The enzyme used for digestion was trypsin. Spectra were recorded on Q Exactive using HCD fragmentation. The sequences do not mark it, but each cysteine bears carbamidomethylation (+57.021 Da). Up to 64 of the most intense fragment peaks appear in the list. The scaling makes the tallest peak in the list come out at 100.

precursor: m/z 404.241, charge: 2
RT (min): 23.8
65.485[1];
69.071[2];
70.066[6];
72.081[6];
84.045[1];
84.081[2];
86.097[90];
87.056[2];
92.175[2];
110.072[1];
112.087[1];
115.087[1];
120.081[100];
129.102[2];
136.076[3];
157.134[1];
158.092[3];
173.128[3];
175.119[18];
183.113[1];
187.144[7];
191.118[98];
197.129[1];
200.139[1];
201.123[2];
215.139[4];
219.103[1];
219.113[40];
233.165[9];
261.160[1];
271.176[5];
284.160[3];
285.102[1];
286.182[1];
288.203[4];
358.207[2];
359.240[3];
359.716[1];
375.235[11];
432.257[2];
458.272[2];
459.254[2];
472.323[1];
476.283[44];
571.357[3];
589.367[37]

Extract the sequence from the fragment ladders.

Charge 2+ and m/z 404.241 put the neutral mass of the precursor at 806.467 Da.

From a start of water plus a proton (19.018), the y ions read from the C-terminal end:
y1 175.119: +156.101 = R
y2 288.203: +113.084 = L/I
y3 375.235: +87.032 = S
y4 476.283: +101.048 = T
y5 589.367: +113.084 = L/I
Whole peptide (MH+) minus the last y ion: 218.11 = a gap consistent with A + F

Together the steps give [218.11]LTSLR, with each open stretch written as its mass. I and L are not distinguished.

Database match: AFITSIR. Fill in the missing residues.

AF accounts for the 218.11 gap (calc. 218.106).
The whole peptide comes to 806.465 Da, against 806.467 measured.

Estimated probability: 99%
Annotation:
120.081,imm(F)
191.118,a2+
86.097,imm(L/I)
476.283,y4+
219.113,b2+
589.367,y5+
175.119,y1+
375.235,y3+
233.165,int(FI-CO)
187.144,int(IT-CO)
271.176,y2-NH3+
288.203,y2+
215.139,int(IT)
173.128,int(SI-CO)
571.357,y5-H2O+
158.092,y1-NH3+
201.123,int(SI)
459.254,y4-NH3+
358.207,y3-NH3+
458.272,y4-H2O+
261.160,int(FI)
197.129,int(IT-H2O)
112.087,imm(R-NH3)
359.716,y6-H2O++
286.182,y5-H2O++
183.113,int(SI-H2O)